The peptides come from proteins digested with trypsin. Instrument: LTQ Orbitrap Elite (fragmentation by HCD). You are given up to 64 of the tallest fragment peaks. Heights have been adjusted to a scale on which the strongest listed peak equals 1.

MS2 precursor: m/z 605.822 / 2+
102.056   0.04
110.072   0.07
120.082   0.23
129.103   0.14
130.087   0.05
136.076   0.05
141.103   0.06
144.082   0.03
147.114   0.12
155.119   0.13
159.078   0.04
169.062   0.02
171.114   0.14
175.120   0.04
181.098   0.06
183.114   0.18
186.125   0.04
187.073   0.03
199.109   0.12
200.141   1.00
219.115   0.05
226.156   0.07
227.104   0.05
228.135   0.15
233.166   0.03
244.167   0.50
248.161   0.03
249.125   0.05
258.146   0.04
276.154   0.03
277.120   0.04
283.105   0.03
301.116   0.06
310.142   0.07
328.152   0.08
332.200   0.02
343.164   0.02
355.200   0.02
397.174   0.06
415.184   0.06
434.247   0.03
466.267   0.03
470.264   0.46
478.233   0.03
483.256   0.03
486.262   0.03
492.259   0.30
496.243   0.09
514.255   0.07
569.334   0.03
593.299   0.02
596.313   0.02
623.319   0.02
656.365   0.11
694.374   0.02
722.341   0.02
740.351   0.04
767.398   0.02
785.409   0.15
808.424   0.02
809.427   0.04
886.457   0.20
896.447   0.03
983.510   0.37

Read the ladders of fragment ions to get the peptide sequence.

Given a precursor m/z of 605.822 and a charge of 2+, the neutral mass equals 1209.629 Da.

y ladder, read from the C-terminal end, beginning with water plus a proton (19.018):
y1 147.114: +128.096 = K
y2 244.167: +97.053 = P
y4 470.264: +226.097 = a gap that may be E + P (this step gives no order)
y5 569.334: +99.070 = V
y6 656.365: +87.031 = S
y7 785.409: +129.044 = E
y8 886.457: +101.048 = T
y9 983.510: +97.053 = P
The last y ion falls 227.13 short of MH+, which corresponds to a gap that may be A + R, or L/I + N, or Q + V (this step gives no order)

Reading, N- to C-terminus: (227.13 Da)PTESV(226.097 Da)PK (unresolved stretches are given as masses).

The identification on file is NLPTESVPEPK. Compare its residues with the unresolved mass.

227.13: NL, 227.127 by calculation
226.097: PE, 226.095 by calculation
Its calculated mass is 1209.624 Da, and the precursor gives 1209.629.

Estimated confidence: 99%
Explained peaks: imm. E at 102.06, y1-H2O at 129.10, y1-NH3 at 130.09, y1 at 147.11, int(PT-CO) at 171.11, int(PT-H2O) at 181.10, int(PT) at 199.11, a2 at 200.14, y2-H2O at 226.16, int(PE) at 227.10, b2 at 228.14, y2 at 244.17, int(PTE-H2O) at 310.14, int(PTE) at 328.15, y3-H2O at 355.20, int(PTES) at 415.18, y4 at 470.26, y9-H2O++ at 483.26, y9++ at 492.26, int(PTESV) at 514.26, y5 at 569.33, y6 at 656.37, y7-H2O at 767.40, y7 at 785.41, y8 at 886.46, y9 at 983.51